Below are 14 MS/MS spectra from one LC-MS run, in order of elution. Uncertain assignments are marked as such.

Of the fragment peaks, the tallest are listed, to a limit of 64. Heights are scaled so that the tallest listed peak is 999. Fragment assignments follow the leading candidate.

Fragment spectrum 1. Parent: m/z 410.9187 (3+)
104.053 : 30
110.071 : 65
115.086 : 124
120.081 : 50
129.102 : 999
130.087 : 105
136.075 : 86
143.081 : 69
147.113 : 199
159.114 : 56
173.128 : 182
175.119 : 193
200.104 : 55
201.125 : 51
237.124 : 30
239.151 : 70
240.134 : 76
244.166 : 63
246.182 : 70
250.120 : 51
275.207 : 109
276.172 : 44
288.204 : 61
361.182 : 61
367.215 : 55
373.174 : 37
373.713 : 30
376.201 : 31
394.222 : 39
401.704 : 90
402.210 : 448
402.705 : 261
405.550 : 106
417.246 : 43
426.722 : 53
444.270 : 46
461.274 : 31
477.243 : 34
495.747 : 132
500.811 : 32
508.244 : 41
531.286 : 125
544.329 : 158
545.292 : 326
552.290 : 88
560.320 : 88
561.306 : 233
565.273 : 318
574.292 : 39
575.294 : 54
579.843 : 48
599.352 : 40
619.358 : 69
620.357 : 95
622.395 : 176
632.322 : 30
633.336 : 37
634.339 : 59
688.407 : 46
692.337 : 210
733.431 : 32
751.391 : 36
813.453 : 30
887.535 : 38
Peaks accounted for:
y1	147.113
y2	275.207
y6	688.407
y8	887.535
y8++	444.270
y9++	500.811
y10++	544.329
y11++	579.843
b2	143.081
y1-H2O	129.102
y1-NH3	130.087
a2	115.086
Plausible peptides:
* AASIAKQAVDKK at M+1, 80%

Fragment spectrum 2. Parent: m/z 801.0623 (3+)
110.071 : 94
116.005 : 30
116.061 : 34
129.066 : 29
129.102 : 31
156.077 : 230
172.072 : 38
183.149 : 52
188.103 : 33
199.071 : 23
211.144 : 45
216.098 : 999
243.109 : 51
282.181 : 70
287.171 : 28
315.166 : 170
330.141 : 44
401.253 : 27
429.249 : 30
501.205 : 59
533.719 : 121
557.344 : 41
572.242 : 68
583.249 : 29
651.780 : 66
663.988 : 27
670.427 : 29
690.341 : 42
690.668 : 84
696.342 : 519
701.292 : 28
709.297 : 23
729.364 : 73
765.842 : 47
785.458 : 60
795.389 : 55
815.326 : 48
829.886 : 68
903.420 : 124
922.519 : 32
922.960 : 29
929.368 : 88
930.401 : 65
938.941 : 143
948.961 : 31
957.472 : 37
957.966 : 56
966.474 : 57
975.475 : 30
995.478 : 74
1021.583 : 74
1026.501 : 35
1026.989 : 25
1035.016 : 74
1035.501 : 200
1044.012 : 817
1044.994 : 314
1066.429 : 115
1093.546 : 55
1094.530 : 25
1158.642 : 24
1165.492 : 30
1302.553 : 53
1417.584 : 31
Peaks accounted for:
y1	156.077
y2	243.109
y3	330.141
y5	501.205
y6	572.242
y7	701.292
y8	815.326
y9	929.368
y10	1066.429
y10++	533.719
y11	1165.492
y11++	583.249
y12	1302.553
y12++	651.780
y13	1417.584
y13++	709.297
y14++	765.842
y15++	829.886
y16++	903.420
y17++	938.941
y18++	995.478
y19++	1044.012
y19+++	696.342
y20++	1093.546
y20+++	729.364
b2	216.098
b3	315.166
y19-NH3++	1035.501
b2-NH3	199.071
a2	188.103
a3	287.171
precursor-NH3+++	795.389
AG internal	129.066
GN internal	172.072
PL-CO internal	183.149
PL internal	211.144
PLA internal	282.181
PLAF internal	429.249
PLAFK internal	557.344
PLAFKI internal	670.427
immonium H	110.071
Plausible peptides:
* TNVPLAFKIDHVHNNEAGNSSH, 99%

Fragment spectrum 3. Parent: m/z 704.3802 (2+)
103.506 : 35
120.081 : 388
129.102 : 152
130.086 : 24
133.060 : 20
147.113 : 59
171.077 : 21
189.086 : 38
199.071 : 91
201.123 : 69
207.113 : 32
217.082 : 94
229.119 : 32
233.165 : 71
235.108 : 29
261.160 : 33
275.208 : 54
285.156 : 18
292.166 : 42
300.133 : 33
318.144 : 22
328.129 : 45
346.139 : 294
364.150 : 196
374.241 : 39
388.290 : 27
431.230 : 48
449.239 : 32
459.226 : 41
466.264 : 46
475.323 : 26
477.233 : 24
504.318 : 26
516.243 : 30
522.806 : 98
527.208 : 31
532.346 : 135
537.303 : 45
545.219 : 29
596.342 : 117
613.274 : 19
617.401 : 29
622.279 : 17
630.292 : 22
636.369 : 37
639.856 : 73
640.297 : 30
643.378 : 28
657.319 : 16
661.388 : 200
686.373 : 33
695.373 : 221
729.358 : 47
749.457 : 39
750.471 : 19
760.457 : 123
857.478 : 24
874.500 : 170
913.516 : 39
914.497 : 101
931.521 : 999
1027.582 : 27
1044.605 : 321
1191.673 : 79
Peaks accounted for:
y1	147.113
y2	275.208
y3	388.290
y4	475.323
y5	532.346
y6	661.388
y7	760.457
y8	874.500
y9	931.521
y9++	466.264
y10	1044.605
y10++	522.806
y11	1191.673
y11++	596.342
y12++	639.856
b2	217.082
b3	364.150
b4	477.233
y1-H2O	129.102
y1-NH3	130.086
y6-H2O	643.378
y8-NH3	857.478
y9-H2O	913.516
y9-NH3	914.497
y10-NH3	1027.582
b2-H2O	199.071
b3-H2O	346.139
b4-H2O	459.226
b5-H2O	516.243
b6-H2O	630.292
b7-H2O	729.358
a2	189.086
a4	449.239
precursor-H2O++	695.373
SL internal	201.123
SF-CO internal	207.113
VE internal	229.119
FL-CO internal	233.165
SF internal	235.108
FL internal	261.160
LGN internal	285.156
immonium F	120.081
Plausible peptides:
* ESFLGNVEGSLKK, 99%

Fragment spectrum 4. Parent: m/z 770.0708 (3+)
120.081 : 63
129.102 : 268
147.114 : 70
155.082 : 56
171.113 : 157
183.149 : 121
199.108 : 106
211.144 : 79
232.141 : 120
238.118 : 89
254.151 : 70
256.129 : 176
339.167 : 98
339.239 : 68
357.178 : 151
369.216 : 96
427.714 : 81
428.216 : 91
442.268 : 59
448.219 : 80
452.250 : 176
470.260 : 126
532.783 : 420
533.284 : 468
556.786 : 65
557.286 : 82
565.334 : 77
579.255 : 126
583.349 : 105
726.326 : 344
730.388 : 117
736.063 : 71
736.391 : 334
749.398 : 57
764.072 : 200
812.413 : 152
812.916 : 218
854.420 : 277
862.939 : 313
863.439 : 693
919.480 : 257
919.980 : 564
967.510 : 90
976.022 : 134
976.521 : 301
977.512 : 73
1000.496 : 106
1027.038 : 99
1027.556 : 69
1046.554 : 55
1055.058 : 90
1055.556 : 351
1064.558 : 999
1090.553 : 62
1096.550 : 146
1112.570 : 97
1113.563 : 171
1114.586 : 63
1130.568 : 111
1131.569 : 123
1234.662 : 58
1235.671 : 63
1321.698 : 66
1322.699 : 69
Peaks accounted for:
y2	232.141
y4	448.219
y5	579.255
y6	726.326
y7	854.420
y7++	427.714
y8	967.510
y9	1064.558
y9++	532.783
y11	1234.662
y12	1321.698
y15++	812.413
y16++	862.939
y17++	919.480
y18++	976.022
y20++	1055.058
b2	199.108
b3	256.129
b4	357.178
b5	470.260
b6	583.349
b12	1130.568
y9-H2O	1046.554
b3-H2O	238.118
b4-H2O	339.167
b5-H2O	452.250
b6-H2O	565.334
b12-H2O	1112.570
b14-H2O	1322.699
a2	171.113
a5	442.268
precursor-NH3+++	764.072
PG internal	155.082
IP-CO internal	183.149
IP internal	211.144
PIK internal	339.239
PGTL internal	369.216
immonium F	120.081
y7++ iso1	428.216
y9++ iso1	533.284
y15++ iso1	812.916
y16++ iso1	863.439
y17++ iso1	919.980
y18++ iso1	976.521
y20++ iso1	1055.556
b12 iso1	1131.569
y11 iso1	1235.671
Plausible peptides:
* TPGTLITSNTSGIPIKFMSEGR at M+1, 65%
* TPGTLITSN[Deamidated]TSGIPIKFMSEGR, 20%

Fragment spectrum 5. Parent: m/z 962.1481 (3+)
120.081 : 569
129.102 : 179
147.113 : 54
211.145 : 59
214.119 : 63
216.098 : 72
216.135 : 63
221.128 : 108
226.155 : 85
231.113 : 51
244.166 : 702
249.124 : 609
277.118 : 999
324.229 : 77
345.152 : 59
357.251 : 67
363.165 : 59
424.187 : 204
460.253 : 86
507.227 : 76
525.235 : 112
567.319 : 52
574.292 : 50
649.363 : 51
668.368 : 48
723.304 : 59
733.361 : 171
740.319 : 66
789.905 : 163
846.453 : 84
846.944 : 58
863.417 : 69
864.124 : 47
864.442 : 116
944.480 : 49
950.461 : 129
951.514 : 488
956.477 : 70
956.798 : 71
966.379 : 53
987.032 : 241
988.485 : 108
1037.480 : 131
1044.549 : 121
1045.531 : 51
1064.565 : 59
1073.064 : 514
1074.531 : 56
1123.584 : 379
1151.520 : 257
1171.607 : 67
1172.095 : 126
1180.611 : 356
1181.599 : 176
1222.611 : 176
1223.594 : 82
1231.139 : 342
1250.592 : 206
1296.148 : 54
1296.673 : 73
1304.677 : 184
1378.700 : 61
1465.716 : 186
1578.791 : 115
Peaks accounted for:
y1	147.113
y2	244.166
y3	357.251
y7	863.417
y8	950.461
y9	1037.480
y10	1151.520
y11	1250.592
y12	1378.700
y13	1465.716
y13++	733.361
y14	1578.791
y14++	789.905
y15++	846.453
y17++	951.514
y18++	987.032
y19++	1044.549
y20++	1073.064
y21++	1123.584
y22++	1180.611
y23++	1231.139
y24++	1304.677
b2	277.118
b3	424.187
b4	525.235
b6	740.319
y1-H2O	129.102
y2-H2O	226.155
y22-H2O++	1171.607
y22-NH3++	1172.095
y23-NH3++	1222.611
y24-NH3++	1296.148
b4-H2O	507.227
b6-NH3	723.304
b9-NH3	966.379
a2	249.124
precursor-NH3+++	956.477
PL internal	211.145
VN internal	214.119
TN internal	216.098
SK internal	216.135
PLI internal	324.229
FTN internal	363.165
immonium F	120.081
Plausible peptides:
* FEFTNTGDAPLIISKVNSSC[+71.0371]GC[+71.0371]TIPK, 90%

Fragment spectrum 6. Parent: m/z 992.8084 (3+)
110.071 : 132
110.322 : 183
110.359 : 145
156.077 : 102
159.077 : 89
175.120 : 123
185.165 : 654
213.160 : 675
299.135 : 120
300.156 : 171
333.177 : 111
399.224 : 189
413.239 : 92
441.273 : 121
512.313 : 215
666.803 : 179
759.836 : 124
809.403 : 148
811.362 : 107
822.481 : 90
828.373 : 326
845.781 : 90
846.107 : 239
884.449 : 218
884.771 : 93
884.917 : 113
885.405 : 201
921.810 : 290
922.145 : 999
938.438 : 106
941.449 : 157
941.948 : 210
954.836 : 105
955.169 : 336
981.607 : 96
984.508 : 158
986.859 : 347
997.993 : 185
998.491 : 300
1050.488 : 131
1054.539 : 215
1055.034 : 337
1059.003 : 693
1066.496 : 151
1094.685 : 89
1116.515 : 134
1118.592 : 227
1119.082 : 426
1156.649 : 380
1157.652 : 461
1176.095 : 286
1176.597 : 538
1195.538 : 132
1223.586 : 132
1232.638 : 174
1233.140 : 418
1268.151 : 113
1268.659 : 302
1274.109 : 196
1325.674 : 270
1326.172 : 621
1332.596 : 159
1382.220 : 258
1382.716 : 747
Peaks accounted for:
y3	333.177
y7	809.403
y20++	1059.003
y21++	1116.515
y23++	1223.586
y24++	1274.109
b2	159.077
y20-NH3++	1050.488
b4-H2O	299.135
Plausible peptides:
* SATGLTTIDPGYKNTGSCESAITFLDGEK, 85%

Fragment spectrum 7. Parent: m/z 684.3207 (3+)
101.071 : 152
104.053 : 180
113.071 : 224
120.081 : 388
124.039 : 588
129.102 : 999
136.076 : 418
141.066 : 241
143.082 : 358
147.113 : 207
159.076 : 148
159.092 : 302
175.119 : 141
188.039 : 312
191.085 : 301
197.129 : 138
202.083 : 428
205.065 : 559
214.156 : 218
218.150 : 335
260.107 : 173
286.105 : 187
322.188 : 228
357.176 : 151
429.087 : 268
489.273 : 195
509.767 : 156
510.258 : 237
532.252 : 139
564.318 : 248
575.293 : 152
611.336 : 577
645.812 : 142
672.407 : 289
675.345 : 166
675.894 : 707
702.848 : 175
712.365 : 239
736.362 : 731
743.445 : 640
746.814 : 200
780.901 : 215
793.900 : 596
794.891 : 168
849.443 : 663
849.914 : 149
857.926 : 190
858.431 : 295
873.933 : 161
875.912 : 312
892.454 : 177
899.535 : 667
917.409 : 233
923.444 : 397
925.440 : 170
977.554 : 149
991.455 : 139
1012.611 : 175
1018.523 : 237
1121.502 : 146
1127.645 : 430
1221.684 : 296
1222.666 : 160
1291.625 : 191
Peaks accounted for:
y1	175.119
y2	322.188
y4	564.318
y6	736.362
y7	849.443
y8	977.554
y8++	489.273
y10	1221.684
y10++	611.336
y12++	712.365
y13++	793.900
y14++	857.926
y15++	923.444
b2	205.065
b2-CH4SO	141.066
immonium Q	101.071
immonium M	104.053
immonium F	120.081
immonium Y	136.076
y14++ iso1	858.431
Plausible peptides:
* GM[Oxidation]MQYSDPFKIGDLEFR at M+1, 99%

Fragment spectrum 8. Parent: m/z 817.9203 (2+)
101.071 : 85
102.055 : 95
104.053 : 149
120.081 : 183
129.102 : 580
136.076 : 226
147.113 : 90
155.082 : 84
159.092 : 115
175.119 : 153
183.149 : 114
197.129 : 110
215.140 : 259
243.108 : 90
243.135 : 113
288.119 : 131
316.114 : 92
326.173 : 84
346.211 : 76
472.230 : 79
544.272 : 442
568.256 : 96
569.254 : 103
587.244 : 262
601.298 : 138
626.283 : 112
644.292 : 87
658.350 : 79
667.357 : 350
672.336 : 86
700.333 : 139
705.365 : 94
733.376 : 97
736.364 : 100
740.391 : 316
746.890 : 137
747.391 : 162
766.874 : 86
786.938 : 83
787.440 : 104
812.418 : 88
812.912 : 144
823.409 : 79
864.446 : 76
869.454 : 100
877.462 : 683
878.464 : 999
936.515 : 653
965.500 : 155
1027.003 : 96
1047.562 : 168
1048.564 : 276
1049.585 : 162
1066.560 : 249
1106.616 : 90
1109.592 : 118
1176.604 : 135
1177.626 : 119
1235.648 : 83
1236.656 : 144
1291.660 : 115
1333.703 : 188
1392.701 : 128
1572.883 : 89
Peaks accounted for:
y1	175.119
y4	568.256
y7	877.462
y9	1047.562
b2	243.135
b6	644.292
b10	1066.560
b3-H2O	326.173
b5-H2O	569.254
b6-H2O	626.283
b10-H2O	1048.564
a1	102.055
a2	215.140
immonium Q	101.071
immonium M	104.053
immonium F	120.081
y7 iso1	878.464
Plausible peptides:
* EITDQGIPLVMFDR at M+1, 85%

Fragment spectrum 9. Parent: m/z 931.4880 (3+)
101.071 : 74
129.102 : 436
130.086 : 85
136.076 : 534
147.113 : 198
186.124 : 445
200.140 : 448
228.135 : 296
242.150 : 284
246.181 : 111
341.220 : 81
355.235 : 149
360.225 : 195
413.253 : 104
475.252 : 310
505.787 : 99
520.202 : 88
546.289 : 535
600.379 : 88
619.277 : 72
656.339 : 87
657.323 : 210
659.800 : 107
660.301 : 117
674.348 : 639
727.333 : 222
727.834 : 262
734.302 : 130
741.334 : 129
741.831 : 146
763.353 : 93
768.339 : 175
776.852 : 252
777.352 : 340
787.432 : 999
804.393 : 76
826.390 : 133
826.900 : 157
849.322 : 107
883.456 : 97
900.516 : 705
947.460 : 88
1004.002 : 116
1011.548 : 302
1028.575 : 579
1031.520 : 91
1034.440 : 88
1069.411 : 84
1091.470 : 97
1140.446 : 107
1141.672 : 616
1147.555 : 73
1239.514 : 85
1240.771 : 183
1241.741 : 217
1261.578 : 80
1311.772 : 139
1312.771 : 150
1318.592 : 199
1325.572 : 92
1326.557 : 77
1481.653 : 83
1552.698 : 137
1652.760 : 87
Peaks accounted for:
y1	147.113
y2	246.181
y3	360.225
y4	475.252
y5	546.289
y6	674.348
y7	787.432
y8	900.516
y9	1028.575
y12	1311.772
b2	228.135
b4	413.253
b10	1031.520
b12	1261.578
b13	1318.592
b13++	659.800
b14	1481.653
b14++	741.334
b15	1552.698
b15++	776.852
b16++	826.390
y1-H2O	129.102
y1-NH3	130.086
y6-H2O	656.339
y6-NH3	657.323
y9-NH3	1011.548
y9-H2O++	505.787
b15-NH3++	768.339
a2	200.140
GK internal	186.124
LQ internal	242.150
VLQ internal	341.220
LQL internal	355.235
PGYSD internal	520.202
PGYSDV internal	619.277
immonium Q	101.071
immonium Y	136.076
b13++ iso1	660.301
b14++ iso1	741.831
b15++ iso1	777.352
y12 iso1	1312.771
Plausible peptides:
* NIGKPGYSDVDDGYAVLQLLQADNVK, 90%

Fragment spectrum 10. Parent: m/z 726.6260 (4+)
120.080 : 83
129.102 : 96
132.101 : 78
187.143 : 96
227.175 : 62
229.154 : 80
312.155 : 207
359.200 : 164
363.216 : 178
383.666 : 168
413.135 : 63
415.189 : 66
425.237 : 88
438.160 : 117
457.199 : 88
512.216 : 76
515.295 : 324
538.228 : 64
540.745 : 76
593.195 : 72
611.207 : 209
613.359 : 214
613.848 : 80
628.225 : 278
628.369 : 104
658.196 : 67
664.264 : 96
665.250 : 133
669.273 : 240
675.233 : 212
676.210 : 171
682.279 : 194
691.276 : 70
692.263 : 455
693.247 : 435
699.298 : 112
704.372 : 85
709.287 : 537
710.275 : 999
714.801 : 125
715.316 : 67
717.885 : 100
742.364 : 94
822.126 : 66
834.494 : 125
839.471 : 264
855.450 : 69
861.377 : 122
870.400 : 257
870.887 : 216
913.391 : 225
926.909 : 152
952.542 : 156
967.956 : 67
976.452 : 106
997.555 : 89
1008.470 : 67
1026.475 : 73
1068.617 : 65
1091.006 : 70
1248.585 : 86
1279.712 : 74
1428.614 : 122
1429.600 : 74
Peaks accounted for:
y3	359.200
y5	515.295
y6	628.369
y7++	363.216
y8	839.471
y9	952.542
y12	1279.712
b4	538.228
b5	669.273
b6++	383.666
b7	913.391
b7++	457.199
b8	1026.475
b12	1428.614
b12++	714.801
b15++	870.400
b16++	926.909
b17++	976.452
b8-H2O	1008.470
b15-H2O++	861.377
b17-NH3++	967.956
PVD internal	312.155
PVDI internal	425.237
immonium F	120.080
Plausible peptides:
* RHEDMPFLEDGTPVDIVLNPLGVPSR, 99%

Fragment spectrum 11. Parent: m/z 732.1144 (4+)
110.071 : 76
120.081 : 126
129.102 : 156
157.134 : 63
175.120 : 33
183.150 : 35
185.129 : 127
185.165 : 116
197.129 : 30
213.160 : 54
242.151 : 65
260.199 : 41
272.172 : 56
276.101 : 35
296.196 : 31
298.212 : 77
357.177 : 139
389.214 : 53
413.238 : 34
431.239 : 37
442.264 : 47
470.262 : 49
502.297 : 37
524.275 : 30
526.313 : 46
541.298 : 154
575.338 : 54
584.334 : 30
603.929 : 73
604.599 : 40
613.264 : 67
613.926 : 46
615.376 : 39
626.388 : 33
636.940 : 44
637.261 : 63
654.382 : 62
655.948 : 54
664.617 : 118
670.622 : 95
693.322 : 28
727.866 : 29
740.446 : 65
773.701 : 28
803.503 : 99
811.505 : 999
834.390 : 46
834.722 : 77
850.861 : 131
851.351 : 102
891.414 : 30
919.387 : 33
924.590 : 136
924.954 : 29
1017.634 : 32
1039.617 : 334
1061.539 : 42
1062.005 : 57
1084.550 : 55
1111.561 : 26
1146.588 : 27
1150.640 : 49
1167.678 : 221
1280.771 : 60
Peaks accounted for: no ion series assigned
Plausible peptides: unknown

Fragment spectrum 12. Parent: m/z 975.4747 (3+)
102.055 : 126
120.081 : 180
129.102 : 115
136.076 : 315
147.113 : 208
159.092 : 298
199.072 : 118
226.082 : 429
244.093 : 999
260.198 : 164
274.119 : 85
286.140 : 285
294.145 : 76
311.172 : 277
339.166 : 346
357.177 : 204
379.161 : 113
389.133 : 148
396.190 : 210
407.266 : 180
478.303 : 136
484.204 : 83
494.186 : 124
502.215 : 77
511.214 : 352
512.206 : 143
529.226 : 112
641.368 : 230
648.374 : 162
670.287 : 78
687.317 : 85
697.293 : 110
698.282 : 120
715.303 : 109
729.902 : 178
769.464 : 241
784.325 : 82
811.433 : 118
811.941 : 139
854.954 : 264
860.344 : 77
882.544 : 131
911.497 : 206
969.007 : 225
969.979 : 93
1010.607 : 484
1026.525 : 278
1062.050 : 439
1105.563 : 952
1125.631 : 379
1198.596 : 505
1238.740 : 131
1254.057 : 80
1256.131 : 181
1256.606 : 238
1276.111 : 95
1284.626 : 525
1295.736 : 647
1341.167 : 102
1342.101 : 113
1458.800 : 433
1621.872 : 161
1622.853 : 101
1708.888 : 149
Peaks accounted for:
y1	147.113
y2	260.198
y3	407.266
y4	478.303
y5	641.368
y6	769.464
y7	882.544
y9	1010.607
y10	1125.631
y12	1295.736
y12++	648.374
y13	1458.800
y13++	729.902
y14	1621.872
y14++	811.433
y15	1708.888
y15++	854.954
y16++	911.497
y17++	969.007
y18++	1026.525
y19++	1062.050
y20++	1105.563
y21++	1198.596
y23++	1284.626
y24++	1341.167
b2	244.093
b3	357.177
b5	529.226
b6	715.303
y1-H2O	129.102
y23-NH3++	1276.111
b2-H2O	226.082
b3-H2O	339.166
b4-H2O	396.190
b5-H2O	511.214
b5-NH3	512.206
b6-H2O	697.293
b6-NH3	698.282
b7-H2O	784.325
a1	102.055
WS internal	274.119
LGD internal	286.140
SADD internal	389.133
immonium F	120.081
immonium Y	136.076
immonium W	159.092
y14++ iso1	811.941
Plausible peptides:
* ENLGDWSADDLSYYGLDGAIKYAFLK, 99%

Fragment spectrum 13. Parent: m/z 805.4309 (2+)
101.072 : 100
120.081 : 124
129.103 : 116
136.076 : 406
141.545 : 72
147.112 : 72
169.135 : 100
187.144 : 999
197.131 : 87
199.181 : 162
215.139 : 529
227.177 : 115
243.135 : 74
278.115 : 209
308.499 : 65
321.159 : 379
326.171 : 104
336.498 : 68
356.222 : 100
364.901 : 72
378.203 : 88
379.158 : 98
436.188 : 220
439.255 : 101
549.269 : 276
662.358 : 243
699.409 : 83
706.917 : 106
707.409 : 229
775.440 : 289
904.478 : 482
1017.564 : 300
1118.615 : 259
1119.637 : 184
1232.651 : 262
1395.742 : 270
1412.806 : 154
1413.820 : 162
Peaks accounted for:
y1	147.112
y2	321.159
y3	436.188
y4	549.269
y5	662.358
y6	775.440
y7	904.478
y8	1017.564
y9	1118.615
y10	1232.651
y11	1395.742
b2	215.139
b3	378.203
y1-H2O	129.103
b2-H2O	197.131
a2	187.144
LL-CO internal	199.181
LL internal	227.177
IE internal	243.135
YN internal	278.115
immonium Y	136.076
Plausible peptides:
* TLYNTIELLLDC[+71.0371]K, 90%

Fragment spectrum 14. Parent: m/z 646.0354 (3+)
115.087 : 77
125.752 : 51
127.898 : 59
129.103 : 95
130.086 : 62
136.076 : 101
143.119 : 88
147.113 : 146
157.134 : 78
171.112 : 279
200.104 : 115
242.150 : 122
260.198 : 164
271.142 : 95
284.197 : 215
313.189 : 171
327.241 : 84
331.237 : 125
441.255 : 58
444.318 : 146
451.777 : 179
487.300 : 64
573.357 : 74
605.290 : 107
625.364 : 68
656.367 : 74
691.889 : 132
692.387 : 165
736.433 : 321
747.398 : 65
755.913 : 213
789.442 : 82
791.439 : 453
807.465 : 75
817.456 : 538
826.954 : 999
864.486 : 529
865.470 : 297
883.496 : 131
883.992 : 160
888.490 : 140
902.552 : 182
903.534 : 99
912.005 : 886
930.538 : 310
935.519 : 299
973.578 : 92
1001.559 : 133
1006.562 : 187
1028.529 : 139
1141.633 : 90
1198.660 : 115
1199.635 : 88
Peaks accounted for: no ion series assigned
Plausible peptides: no peptide assigned

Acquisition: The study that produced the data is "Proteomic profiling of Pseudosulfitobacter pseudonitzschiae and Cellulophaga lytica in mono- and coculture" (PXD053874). The study covers Cellulophaga lytica and Pseudosulfitobacter pseudonitzschiae. Cells harvested from RMAR agar plates, lysed in SDS/DTT buffer by sonication, digested using protein aggregation capture on microparticles; nano-LC (nLC1000) Orbitrap Exploris 480 data-dependent MS/MS, label-free quantification with MaxQuant. The sample: material: cells from agar colonies; medium: RMAR agar (1.2% agar). The proteins underwent trypsin digestion. The instrument in this experiment was Orbitrap Exploris 480; ions were fragmented by HCD.